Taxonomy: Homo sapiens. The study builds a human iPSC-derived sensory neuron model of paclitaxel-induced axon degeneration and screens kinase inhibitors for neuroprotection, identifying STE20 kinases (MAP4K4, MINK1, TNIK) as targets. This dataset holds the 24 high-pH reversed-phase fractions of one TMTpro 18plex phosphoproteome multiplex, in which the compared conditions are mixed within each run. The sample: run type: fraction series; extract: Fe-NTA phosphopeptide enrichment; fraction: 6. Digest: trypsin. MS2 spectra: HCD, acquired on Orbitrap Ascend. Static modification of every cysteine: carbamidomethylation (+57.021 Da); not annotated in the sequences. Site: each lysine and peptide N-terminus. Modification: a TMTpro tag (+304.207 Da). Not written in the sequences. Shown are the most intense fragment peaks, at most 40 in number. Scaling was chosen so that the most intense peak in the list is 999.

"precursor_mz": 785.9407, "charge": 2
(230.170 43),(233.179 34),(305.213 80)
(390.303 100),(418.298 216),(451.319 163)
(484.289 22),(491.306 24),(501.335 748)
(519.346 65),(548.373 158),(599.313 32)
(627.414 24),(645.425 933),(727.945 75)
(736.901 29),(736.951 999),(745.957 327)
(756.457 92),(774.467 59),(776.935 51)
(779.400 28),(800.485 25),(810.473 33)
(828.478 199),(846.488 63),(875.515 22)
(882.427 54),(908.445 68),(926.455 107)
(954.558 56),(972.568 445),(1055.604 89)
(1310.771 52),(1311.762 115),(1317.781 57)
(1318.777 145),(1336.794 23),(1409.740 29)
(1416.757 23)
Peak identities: 305.213 is tag ion | 390.303 is a1 | 418.298 is b1 | 451.319 is y1 | 501.335 is b2-H3PO4 | 548.373 is y2 | 599.313 is b2 | 627.414 is y3-H2O | 645.425 is y3 | 736.951 is prec-H3PO4 2+ | 756.457 is y4-H2O | 774.467 is y4 | 776.935 is prec-H2O 2+ | 779.400 is b4-H2O | 828.478 is b5-H3PO4 | 875.515 is y5 | 908.445 is b5-H2O | 926.455 is b5 | 954.558 is y6-H2O | 972.568 is y6 | 1055.604 is y7-H3PO4
Peptide call: IT(+79.97)PTEPPK
Est. probability: 0.99
Mods: phosphorylation on T2 | Monoisotopic mass: 1569.8665 Da | Error: +0.2 ppm | Share of listed intensity explained: 79% | Source protein: Intersectin-1 (ITSN1, Q15811) | Species: Homo sapiens | Observed mass: 1569.867 Da